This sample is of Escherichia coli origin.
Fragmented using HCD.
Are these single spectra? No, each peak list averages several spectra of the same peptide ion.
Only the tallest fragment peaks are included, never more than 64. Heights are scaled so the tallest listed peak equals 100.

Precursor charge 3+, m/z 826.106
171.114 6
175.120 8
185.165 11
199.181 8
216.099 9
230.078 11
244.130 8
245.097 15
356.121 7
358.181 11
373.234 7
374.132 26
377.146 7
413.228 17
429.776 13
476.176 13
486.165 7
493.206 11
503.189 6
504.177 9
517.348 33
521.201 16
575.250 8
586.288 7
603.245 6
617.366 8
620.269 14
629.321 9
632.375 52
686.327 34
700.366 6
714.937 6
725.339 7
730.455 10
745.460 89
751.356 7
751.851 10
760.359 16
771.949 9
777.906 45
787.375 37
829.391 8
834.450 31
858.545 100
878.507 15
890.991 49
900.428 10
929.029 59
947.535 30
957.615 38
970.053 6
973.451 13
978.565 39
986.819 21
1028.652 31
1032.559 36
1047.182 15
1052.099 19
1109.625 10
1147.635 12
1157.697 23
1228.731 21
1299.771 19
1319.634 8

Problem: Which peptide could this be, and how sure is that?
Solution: GSNDFVTNVDKAAEAVIIDTIRK
Probability: 0.99

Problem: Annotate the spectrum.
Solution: y4 517.348, y5 632.375, y6 745.460, y6^2 373.234, y7 858.545, y7^2 429.776, y8 957.615, y9 1028.652, y10 1157.697, y11 1228.731, y12 1299.771, y14^2 771.949, y16^2 878.507, y17^2 929.029, y18^2 978.565, y19^2 1052.099, b4 374.132, b5 521.201, b6 620.269, b13 1319.634, b15^2 760.359, y18-17^2 970.053, b4-18 356.121, b5-18 503.189, b5-17 504.177, b6-17 603.245, b15-18^2 751.356, b15-17^2 751.851, a5 493.206, internal AV 171.114, internal TN 216.099, internal ND 230.078, internal DK 244.130, internal NDF 377.146

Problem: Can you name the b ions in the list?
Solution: b4, b5, b6, b13 and b15.

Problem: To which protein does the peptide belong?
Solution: Nus factor SuhB (suhB, P0ADG4), residues 35 to 57.

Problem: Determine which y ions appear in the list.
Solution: y4, y5, y6, y7, y8, y9, y10, y11, y12, y14, y16, y17, y18 and y19.

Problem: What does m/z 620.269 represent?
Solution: m/z 620.269 is labelled b6, which refers to the first 6 residues (GSNDFV), charge 1+.